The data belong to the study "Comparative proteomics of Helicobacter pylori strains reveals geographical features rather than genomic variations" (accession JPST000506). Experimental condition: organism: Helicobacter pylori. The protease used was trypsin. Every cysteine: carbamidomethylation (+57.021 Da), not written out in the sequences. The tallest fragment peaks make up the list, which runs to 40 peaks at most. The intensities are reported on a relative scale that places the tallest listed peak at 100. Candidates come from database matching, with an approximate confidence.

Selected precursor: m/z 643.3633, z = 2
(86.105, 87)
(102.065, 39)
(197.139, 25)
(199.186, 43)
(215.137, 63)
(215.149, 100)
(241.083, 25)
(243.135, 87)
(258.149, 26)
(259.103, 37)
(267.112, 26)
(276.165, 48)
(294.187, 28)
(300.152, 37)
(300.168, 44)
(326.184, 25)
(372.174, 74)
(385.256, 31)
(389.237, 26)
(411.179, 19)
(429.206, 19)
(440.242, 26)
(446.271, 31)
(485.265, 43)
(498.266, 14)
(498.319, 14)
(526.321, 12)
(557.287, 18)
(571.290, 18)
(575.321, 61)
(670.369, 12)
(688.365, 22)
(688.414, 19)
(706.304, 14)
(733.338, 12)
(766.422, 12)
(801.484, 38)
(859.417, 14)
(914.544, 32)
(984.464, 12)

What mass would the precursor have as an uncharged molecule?
1284.712 Da [(m/z − 1.00728) × 2].

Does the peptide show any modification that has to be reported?
No.

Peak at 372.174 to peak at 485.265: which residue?
The spacing comes out at 113.091. That corresponds to leucine or isoleucine (L/I), residue mass 113.084.

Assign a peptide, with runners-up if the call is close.
LEEILIEGIEK (prob. 0.99)

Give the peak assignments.
m/z 215.137: a2
m/z 243.135: b2
m/z 258.149: y2-H2O
m/z 276.165: y2
m/z 300.152: int. IEG
m/z 372.174: b3
m/z 389.237: y3
m/z 429.206: int. EGIE
m/z 446.271: y4
m/z 485.265: b4
m/z 557.287: y5-H2O
m/z 575.321: y5
m/z 670.369: y6-H2O
m/z 688.365: y6
m/z 801.484: y7
m/z 914.544: y8

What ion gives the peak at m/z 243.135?
The peak at m/z 243.135 is the ion b2, which here means the first 2 residues (LE), charge 1+.